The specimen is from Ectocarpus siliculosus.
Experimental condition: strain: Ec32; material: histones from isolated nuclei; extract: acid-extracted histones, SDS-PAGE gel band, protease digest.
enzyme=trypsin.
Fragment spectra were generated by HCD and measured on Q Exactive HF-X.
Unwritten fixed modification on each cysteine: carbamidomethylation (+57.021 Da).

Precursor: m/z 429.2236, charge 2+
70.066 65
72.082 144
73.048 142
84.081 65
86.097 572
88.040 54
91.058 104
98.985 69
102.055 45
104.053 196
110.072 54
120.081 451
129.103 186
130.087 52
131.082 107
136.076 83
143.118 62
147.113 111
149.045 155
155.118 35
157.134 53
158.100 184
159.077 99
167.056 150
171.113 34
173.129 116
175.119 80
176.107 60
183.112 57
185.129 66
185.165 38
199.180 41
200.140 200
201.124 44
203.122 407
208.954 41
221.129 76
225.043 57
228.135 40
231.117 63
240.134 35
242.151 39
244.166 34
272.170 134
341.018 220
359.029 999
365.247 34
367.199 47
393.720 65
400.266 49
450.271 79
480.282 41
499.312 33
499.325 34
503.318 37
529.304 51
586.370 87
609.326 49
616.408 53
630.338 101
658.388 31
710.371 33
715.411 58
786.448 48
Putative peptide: FTELGYK [99%]
Intensity explained: 27% | Backbone bonds with an ion: 5 of 6 | From protein: Uncharacterized protein (Esi_0109_0039, D7FHL7) | Observed mass: 856.433 Da
Fragment matches:
70.066 65 ?
72.082 144 ?
73.048 142 ?
84.081 65 K-NH3 immonium
86.097 572 L/I immonium
88.040 54 ?
91.058 104 ?
98.985 69 ?
102.055 45 E immonium
104.053 196 ?
110.072 54 ?
120.081 451 F immonium
129.103 186 y1-H2O
130.087 52 y1-NH3
131.082 107 ?
136.076 83 Y immonium
143.118 62 ?
147.113 111 y1
149.045 155 ?
155.118 35 ?
157.134 53 ?
158.100 184 ?
159.077 99 ?
167.056 150 ?
171.113 34 ?
173.129 116 ?
175.119 80 ?
176.107 60 ?
183.112 57 ?
185.129 66 ?
185.165 38 ?
199.180 41 ?
200.140 200 ?
201.124 44 ?
203.122 407 ?
208.954 41 ?
221.129 76 a2
225.043 57 ?
228.135 40 ?
231.117 63 b2-H2O
240.134 35 ?
242.151 39 ?
244.166 34 ?
272.170 134 ?
341.018 220 ?
359.029 999 ?
365.247 34 ?
367.199 47 y3
393.720 65 ?
400.266 49 ?
450.271 79 ?
480.282 41 y4
499.312 33 ?
499.325 34 ?
503.318 37 ?
529.304 51 ?
586.370 87 ?
609.326 49 y5
616.408 53 ?
630.338 101 ?
658.388 31 ?
710.371 33 y6
715.411 58 ?
786.448 48 ?
Probably mixed in: MVSALAESVKPR/3 at m/z 429.91, with y1 175.119, y2 272.170, y3 400.266, y5 586.370, y6 715.411, y7 786.448